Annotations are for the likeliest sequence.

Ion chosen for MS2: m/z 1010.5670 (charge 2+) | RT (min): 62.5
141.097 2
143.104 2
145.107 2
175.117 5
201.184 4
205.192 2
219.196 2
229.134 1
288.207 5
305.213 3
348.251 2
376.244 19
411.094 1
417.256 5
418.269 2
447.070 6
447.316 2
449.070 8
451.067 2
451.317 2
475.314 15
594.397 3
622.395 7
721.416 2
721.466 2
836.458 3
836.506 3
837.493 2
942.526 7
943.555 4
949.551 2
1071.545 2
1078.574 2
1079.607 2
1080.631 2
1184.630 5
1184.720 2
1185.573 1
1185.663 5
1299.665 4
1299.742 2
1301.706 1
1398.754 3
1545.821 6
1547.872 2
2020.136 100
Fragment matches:
y1+	175.117
y2+	288.207
y8+	942.526
y10+	1184.630
y11+	1299.665
y12+	1398.754
y13+	1545.821
b1+	376.244
b2+	475.314
b3+	622.395
b4+	721.466
b6+	949.551
a1+	348.251
a2+	447.316
a3+	594.397
cleaved tag	305.213
Candidates:
- (+304.21)-AVFVDLEPTVIDEIR [firm, 99%]
Mods: an iTRAQ 8-plex tag on the N-terminus
Monoisotopic mass: 2019.1195 Da
Mass error: -0.0 ppm
Share of listed intensity explained: 34%
Observed mass: 2019.119 Da

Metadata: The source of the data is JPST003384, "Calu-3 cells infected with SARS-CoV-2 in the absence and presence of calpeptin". Species of origin: Homo sapiens. Conditions of this sample: strain: Calu-3; material: cells. Enzyme: trypsin. The instrument was TripleTOF 5600.